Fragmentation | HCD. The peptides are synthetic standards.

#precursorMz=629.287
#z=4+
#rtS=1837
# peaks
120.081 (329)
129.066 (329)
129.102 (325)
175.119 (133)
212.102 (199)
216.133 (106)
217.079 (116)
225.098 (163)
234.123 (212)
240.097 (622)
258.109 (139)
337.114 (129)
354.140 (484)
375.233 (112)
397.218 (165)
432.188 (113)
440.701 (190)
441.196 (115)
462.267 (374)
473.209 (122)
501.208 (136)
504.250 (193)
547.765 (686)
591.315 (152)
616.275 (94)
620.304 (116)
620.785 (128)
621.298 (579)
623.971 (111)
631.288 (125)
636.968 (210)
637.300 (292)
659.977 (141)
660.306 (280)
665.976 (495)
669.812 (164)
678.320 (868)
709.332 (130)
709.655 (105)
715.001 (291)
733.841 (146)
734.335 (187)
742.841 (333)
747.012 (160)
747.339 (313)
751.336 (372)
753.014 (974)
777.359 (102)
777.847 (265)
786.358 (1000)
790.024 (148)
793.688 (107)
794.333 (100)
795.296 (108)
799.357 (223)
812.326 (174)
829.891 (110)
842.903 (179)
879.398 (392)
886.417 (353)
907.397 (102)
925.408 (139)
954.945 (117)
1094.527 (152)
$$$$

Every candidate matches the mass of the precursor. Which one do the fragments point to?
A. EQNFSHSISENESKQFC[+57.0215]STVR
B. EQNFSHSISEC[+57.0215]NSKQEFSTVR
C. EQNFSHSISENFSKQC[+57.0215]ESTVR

The answer is EQNFSHSISENFSKQC[+57.0215]ESTVR, option C. b and y ion matches: 15 for A, 14 for B and 21 for C.

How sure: 0.99
Fragment assignments: y1+ 175.119 | y3+ 375.233 | y4+ 462.267 | y5+ 591.315 | y6+ 751.336 | y7+ 879.398 | y8++ 504.250 | y9+ 1094.527 | y9++ 547.765 | y10++ 621.298 | y11++ 678.320 | y12++ 742.841 | y13++ 786.358 | y14++ 842.903 | y15++ 886.417 | y16++ 954.945 | y16+++ 636.968 | y17+++ 665.976 | y18+++ 715.001 | y19+++ 753.014 | b2+ 258.109 | y11-NH3++ 669.812 | y12-H2O++ 733.841 | y12-NH3++ 734.335 | y13-H2O++ 777.359 | y13-NH3++ 777.847 | b2-H2O+ 240.097 | b3-H2O+ 354.140 | b4-H2O+ 501.208 | b7-H2O+ 812.326 | b8-H2O+ 925.408 | internal-SK 216.133 | internal-SH 225.098 | imm F 120.081 | y16+++ 13C 637.300